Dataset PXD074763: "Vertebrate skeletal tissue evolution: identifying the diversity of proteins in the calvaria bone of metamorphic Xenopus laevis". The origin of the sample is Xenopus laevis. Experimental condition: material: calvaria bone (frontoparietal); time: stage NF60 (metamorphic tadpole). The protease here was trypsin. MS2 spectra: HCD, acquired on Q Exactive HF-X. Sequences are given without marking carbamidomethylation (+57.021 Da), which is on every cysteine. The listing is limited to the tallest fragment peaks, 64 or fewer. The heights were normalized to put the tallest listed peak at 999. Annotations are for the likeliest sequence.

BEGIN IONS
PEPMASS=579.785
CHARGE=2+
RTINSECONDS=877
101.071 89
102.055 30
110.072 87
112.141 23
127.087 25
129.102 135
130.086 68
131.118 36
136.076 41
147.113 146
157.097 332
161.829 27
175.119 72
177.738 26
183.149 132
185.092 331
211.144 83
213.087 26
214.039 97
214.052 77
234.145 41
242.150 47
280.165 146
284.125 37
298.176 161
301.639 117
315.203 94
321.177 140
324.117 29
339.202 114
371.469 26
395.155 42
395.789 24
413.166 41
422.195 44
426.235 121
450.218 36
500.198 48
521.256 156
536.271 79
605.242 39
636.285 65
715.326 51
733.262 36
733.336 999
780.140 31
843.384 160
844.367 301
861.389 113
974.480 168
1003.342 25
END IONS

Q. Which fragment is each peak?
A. {"y1": 147.113, "y2": 234.145, "y3": 321.177, "y4": 450.218, "y5": 521.256, "y6": 636.285, "y7": 733.336, "y8": 861.389, "y9": 974.480, "y10++": 536.271, "b2": 185.092, "b3": 298.176, "b4": 426.235, "y1-H2O": 129.102, "y1-NH3": 130.086, "y7-H2O": 715.326, "y8-H2O": 843.384, "y8-NH3": 844.367, "y8-H2O++": 422.195, "b3-H2O": 280.165, "a2": 157.097, "PI-CO internal": 183.149, "PI internal": 211.144, "PD internal": 213.087, "IQ internal": 242.150, "PDA internal": 284.125, "PIQ internal": 339.202, "PDAE internal": 413.166, "PDAES internal": 500.198, "Imm-Q": 101.071, "Imm-E": 102.055}

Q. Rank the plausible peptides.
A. SPIQPDAESSK, 99%